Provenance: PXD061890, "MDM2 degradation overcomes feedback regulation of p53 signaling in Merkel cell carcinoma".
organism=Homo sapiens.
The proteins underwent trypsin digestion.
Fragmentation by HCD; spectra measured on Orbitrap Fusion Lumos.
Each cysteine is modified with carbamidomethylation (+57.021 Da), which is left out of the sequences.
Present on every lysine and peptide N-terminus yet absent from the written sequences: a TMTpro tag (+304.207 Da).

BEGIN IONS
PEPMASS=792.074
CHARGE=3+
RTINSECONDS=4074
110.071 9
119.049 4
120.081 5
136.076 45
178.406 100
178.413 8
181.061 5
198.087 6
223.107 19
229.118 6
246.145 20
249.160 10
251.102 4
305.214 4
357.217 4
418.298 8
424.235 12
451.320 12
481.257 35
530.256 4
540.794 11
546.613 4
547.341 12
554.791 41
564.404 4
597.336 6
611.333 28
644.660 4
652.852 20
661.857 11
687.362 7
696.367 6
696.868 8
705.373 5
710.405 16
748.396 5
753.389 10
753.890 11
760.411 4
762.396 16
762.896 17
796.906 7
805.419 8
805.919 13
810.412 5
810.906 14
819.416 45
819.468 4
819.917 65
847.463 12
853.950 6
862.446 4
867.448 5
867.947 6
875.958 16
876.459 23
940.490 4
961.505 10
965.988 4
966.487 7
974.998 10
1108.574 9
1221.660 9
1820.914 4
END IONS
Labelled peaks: 246.145 y2; 418.298 b1; 547.341 b2; 710.405 b3; 847.463 b4; 424.235 b4^2; 961.505 b5; 481.257 b5^2; 1108.574 b6; 554.791 b6^2; 1221.660 b7; 611.333 b7^2; 661.857 b8^2; 705.373 b9^2; 762.396 b10^2; 819.416 b11^2; 875.958 b12^2; 229.118 y2-NH3; 652.852 b8-H2O^2; 696.367 b9-H2O^2; 753.389 b10-H2O^2; 810.412 b11-H2O^2; 810.906 b11-NH3^2; 867.448 b12-NH3^2; 974.998 b14-NH3^2; 819.468 a4; 223.107 internal-SY-CO; 251.102 internal-SY; 110.071 H immonium; 120.081 F immonium; 136.076 Y immonium; 305.214 whole tag; 696.868 b9-H2O^2 M+1; 753.890 b10-H2O^2 M+1; 762.896 b10^2 M+1; 819.917 b11^2 M+1; 867.947 b12-NH3^2 M+1; 876.459 b12^2 M+1
Proposed peptide: LEYHNFLTSNNLQSYLN (prob. 99%)
Elemental formula: C101[13C]7H161N25[15N]2O33
Calculated mass: 2373.1926 Da
Bond coverage: 13 of 16
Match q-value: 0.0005
Species: Homo sapiens
Neutral mass: 2373.200 Da
Termini: one end was not made by the enzyme